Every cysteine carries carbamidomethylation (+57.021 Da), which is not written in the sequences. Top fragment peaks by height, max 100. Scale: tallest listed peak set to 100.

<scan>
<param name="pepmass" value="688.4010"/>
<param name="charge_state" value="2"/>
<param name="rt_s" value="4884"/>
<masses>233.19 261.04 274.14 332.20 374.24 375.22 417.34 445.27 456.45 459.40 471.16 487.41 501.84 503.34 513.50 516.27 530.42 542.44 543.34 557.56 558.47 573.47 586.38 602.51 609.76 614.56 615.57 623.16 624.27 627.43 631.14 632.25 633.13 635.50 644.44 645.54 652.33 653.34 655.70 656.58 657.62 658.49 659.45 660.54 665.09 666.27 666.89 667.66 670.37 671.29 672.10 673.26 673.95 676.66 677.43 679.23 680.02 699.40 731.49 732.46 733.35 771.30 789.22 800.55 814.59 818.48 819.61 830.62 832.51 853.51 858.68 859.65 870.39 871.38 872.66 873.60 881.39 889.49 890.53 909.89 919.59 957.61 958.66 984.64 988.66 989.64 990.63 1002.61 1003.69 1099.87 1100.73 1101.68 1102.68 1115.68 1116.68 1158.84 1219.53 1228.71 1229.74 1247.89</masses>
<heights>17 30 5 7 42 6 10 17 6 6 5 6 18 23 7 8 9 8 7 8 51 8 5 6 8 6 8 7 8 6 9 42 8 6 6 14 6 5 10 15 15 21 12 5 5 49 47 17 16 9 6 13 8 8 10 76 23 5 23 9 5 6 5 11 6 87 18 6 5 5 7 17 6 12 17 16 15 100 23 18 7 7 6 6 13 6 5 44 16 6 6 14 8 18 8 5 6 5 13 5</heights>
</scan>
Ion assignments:
y(8)	889.49
y(7)	818.48
precursor-H2O++	679.23
b(5) or y(10)++	558.47
y(9)	1002.61
y(5)	632.25
y(3) or b(3)	374.24
b(2)	261.04
y(4)	503.34
y(6)	731.49
y(8) 13C	890.53
y(7) 13C	819.61
y(10)	1115.68
y(9)++	501.84
a(2)	233.19
y(8)++	445.27
y(9) 13C	1003.69
b(6)	645.54
b(11)	1229.74
a(5)	530.42
y(6) 13C	732.46
y(10) 13C	1116.68
y(5) 13C	633.13
b(6)-H2O	627.43
b(4)	487.41
a(4)	459.40
Sequence: IFLLASVEERAK
Reliability: 99%
Chemical formula: C63H106N16O18
Monoisotopic mass: 1374.7871 Da
Intensity explained: 50%
Protein match: Cytidylate kinase (cmk, P38493)
Protein's organism: Bacillus subtilis

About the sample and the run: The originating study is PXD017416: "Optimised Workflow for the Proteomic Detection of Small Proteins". Species sampled: Bacillus subtilis subsp. subtilis str. 168. Sample conditions: strain: 168 trp+; material: cells; extract: Lys-C digest; method: LTQ Orbitrap Elite, CID. Fragmentation method: CID. Fragment masses are of low resolution, good to about 0.5 m/z.